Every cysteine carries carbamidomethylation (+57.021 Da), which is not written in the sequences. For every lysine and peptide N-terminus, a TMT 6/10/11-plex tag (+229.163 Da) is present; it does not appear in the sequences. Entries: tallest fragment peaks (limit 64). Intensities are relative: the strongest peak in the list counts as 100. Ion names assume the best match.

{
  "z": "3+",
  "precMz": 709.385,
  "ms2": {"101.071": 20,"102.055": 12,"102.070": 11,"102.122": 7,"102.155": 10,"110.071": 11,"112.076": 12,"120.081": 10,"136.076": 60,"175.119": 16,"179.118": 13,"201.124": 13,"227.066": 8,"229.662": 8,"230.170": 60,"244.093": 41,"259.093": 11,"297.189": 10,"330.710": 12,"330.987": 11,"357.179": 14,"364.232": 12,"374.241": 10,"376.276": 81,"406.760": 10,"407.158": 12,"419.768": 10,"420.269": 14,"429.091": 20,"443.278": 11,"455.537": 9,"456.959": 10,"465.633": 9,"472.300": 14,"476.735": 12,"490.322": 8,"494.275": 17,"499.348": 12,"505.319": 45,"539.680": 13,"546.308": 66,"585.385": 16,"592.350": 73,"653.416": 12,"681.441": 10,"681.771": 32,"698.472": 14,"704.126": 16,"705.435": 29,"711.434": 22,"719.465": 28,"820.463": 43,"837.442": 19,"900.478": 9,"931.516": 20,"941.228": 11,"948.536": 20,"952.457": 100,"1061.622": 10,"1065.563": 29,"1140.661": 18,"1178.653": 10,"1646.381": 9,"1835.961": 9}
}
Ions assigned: 376.276 y1 +K, 505.319 y2 +E, 592.350 y3 +S, 705.435 y4 +L, 820.463 y5 +D, 546.308 b3 +STQ, 952.457 b6 +YQD, 201.124 internal LS, 244.093 internal QD, 357.179 internal QDL, 407.158 internal YQD, 101.071 imm. Q, 102.055 imm. E, 136.076 imm. Y, 230.170 cleaved tag
Call: STQYQDLLQDLSEK (0.99)
Elemental formula: C87[13C]8H154N20[15N]2O32
Monoisotopic mass: 2125.1309 Da
Explained intensity: 50%
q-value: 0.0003
Protein: Microtubule-actin cross-linking factor 1 (Macf1, D3ZHV2)
Organism: Rattus norvegicus

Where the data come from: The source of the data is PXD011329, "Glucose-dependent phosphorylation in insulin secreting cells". Biological source: Rattus norvegicus. Experimental condition: strain: INS-1E; material: cell lysate; medium: Krebs-Ringer bicarbonate HEPES buffer; multiplexed conditions: high glucose 16.7 mM and low glucose 2.5 mM at 5, 30 and 60 min. Proteins were subjected to digestion with trypsin. Mass spectrometer: LTQ Orbitrap Elite.